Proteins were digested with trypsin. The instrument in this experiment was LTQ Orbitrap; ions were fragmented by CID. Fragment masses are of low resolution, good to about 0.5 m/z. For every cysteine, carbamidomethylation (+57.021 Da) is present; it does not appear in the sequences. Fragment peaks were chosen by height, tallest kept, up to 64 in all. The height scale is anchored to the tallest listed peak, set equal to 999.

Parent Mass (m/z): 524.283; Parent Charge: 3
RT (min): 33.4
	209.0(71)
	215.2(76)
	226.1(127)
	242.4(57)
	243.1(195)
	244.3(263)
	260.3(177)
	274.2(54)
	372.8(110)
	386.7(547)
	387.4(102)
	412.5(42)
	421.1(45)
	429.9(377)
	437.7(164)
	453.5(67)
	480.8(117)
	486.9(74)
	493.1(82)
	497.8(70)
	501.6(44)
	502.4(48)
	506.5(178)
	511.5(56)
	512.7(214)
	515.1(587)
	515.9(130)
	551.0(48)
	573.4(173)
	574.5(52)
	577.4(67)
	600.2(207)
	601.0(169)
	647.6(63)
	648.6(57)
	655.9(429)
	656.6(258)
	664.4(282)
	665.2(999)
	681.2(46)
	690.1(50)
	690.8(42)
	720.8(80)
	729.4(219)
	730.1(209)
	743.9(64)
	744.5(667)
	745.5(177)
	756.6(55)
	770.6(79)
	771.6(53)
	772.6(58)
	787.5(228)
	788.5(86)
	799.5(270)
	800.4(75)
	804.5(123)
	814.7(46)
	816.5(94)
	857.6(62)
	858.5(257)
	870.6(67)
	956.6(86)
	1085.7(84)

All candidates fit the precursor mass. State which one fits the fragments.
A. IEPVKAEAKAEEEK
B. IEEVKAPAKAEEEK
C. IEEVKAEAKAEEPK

IEEVKAEAKAEEPK, labeled C. Per candidate, the matched b and y ions number 6 for A, 8 for B and 15 for C.

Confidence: almost certain, 99%
Peak assignments: 244.3 y2, 502.4 y4, 573.4 y5, 772.6 y7, 386.7 y7^2+, 551.0 y10^2+, 665.2 y12^2+, 729.4 y13^2+, 243.1 b2, 799.5 b7, 870.6 b8, 664.4 b12^2+, 453.5 b4-H2O, 215.2 a2, 226.1 y2-H2O or b2-NH3, 600.2 b11^2+ or y11^2+, 574.5 y5 iso1, 800.4 b7 iso1